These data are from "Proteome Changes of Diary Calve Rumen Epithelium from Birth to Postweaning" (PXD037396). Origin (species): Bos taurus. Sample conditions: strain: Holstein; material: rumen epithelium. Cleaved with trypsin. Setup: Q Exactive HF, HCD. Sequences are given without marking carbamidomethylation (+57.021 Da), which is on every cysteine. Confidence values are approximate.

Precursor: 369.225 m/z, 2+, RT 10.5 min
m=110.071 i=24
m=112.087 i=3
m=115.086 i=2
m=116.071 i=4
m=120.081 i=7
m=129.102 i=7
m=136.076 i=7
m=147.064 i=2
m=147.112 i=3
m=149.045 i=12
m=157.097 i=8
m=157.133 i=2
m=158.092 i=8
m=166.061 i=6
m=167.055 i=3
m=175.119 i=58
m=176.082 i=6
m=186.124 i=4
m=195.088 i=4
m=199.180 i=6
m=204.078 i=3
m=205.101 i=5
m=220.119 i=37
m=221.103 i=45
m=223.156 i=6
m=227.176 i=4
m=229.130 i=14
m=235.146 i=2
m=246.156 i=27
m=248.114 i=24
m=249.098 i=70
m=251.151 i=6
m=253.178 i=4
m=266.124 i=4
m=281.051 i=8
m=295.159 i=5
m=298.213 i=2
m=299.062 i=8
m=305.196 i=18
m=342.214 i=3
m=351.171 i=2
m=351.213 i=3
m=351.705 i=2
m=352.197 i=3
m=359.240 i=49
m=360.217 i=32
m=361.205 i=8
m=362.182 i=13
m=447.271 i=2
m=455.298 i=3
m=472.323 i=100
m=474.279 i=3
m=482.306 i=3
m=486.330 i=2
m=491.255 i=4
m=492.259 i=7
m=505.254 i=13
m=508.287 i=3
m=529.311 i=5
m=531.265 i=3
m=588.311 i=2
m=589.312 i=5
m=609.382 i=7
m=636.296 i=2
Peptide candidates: {"GAHLALR": "leaning", "GAHLLAR": "doubtful"}
Assignments under the best match:
y4	472.323
y1	175.119
y3	359.240
p-H2O(2+)	360.217
Imm-H	110.071
b3-H2O	248.114
y5(2+)	305.196
y1-NH3	158.092
y5	609.382
internal-HL	251.151
internal-HL-CO	223.156
b3	266.124
Imm-R-NH3	112.087
y3-NH3	342.214
y4-NH3	455.298
internal-LAL	298.213